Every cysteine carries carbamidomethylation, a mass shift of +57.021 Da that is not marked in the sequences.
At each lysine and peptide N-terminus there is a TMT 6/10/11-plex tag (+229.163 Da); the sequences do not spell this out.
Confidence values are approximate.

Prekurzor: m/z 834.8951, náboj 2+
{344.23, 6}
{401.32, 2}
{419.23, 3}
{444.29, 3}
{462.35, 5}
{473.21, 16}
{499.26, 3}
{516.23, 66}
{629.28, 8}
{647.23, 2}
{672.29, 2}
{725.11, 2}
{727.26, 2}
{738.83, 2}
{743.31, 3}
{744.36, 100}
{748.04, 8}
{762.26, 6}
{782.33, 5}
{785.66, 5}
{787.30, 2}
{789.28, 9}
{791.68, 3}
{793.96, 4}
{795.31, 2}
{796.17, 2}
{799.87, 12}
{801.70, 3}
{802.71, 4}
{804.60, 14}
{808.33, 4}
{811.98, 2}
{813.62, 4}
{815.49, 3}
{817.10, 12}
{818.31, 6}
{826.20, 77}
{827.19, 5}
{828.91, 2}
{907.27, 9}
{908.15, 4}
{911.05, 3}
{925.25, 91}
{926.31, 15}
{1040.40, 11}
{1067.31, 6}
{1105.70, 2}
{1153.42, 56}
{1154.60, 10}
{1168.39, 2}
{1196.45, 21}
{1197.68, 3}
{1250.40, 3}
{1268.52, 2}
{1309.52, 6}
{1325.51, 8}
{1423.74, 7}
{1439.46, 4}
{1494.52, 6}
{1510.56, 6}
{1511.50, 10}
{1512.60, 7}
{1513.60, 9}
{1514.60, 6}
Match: NGDIDYCELNAR [99%]
Mods: only the fixed ones | Elemental formula: C66[13C]4H110N19[15N]O25S | Explained intensity: 73% | Backbone bonds with an ion: 10 of 11 | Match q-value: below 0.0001 | Protein: Neurexin-1 (Nrxn1, Q9CS84) | Residues whose order the peaks leave open: N10-A11
Matched peaks: [(344.23, "b1"), (401.32, "b2"), (473.21, "y4"), (499.26, "b3-NH3"), (516.23, "b3"), (629.28, "b4"), (727.26, "b5-NH3"), (744.36, "b5"), (762.26, "y6"), (826.20, "parent-H2O 2+"), (907.27, "b6 or y7-H2O"), (925.25, "y7"), (926.31, "y7 iso1"), (1040.40, "y8"), (1067.31, "b7"), (1153.42, "y9"), (1154.60, "y9 iso1"), (1196.45, "b8"), (1250.40, "y10-H2O"), (1268.52, "y10"), (1309.52, "b9"), (1325.51, "y11"), (1494.52, "b11")]

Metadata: The sample is from Mus musculus. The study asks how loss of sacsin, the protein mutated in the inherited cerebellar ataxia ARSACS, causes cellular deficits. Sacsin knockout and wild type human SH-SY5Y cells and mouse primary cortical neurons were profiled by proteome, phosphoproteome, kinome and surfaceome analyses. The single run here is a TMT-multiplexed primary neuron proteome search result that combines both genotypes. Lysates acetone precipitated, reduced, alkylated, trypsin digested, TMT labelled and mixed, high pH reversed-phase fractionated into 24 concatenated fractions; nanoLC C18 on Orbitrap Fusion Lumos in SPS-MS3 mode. The peptides come from proteins digested with trypsin. The spectra were recorded with CID fragmentation. MS2 resolution: low (0.5 m/z tolerance).